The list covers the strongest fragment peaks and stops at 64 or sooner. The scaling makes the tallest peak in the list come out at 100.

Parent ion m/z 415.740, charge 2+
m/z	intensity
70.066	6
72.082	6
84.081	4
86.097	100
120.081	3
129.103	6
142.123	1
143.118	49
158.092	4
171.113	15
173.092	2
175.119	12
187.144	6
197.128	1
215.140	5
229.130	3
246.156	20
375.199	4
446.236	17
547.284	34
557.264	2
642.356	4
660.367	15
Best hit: GLLTAEAR
P(correct): 99%
Mods: none
Molecular formula: C35H63N11O12
Monoisotopic mass: 829.4658 Da
Share of listed intensity explained: 91%
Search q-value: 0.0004
Protein: NAD-specific glutamate dehydrogenase (LMXM_15_1010, E9AQA0)
Protein positions: 99-106
Protein's organism: Leishmania mexicana
Order not fixed by the main ion series: G1-L2
Peak identities:
  86.097 imm(L/I)
  143.118 a2
  158.092 y1-NH3
  171.113 b2
  173.092 int TA
  175.119 y1
  187.144 int LT-CO
  197.128 int LT-H2O
  215.140 int LT
  229.130 y2-NH3
  246.156 y2
  375.199 y3
  446.236 y4
  547.284 y5
  642.356 y6-H2O
  660.367 y6

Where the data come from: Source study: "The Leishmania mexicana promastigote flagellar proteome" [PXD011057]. Biological source: Leishmania mexicana MHOM/GT/2001/U1103. Experimental condition: run type: fraction series; time: promastigote stage; material: deflagellated cell bodies; extract: detergent-soluble (1% octylglucoside supernatant); fraction: gel slice 3. Proteins were digested with trypsin. Which instrument? Q Exactive.